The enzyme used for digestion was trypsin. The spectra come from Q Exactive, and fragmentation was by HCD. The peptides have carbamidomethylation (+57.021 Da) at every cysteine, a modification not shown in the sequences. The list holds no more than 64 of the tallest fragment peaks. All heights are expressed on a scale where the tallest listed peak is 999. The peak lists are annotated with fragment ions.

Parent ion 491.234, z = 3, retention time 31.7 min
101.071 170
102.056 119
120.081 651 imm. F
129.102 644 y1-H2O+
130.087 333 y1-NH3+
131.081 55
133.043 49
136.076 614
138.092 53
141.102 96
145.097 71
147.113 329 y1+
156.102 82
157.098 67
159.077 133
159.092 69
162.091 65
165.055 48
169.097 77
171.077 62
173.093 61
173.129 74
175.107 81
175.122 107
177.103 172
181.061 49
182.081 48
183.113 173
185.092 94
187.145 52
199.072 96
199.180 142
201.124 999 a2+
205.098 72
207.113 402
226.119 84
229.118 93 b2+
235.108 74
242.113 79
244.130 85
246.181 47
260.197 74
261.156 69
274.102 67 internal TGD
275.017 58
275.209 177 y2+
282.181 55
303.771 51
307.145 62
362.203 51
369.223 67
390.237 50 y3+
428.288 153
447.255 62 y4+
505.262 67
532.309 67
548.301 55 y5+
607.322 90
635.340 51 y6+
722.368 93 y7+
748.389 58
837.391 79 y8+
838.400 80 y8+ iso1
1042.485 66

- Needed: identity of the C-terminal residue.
  Residue: lysine (K).

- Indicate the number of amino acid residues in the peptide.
  The peptide has 14 residues.

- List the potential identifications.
  DLTTGFDSSTGDKK
ID confidence: almost certain

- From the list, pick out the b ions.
  b2.

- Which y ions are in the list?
  y1, y2, y3, y4, y5, y6, y7 and y8.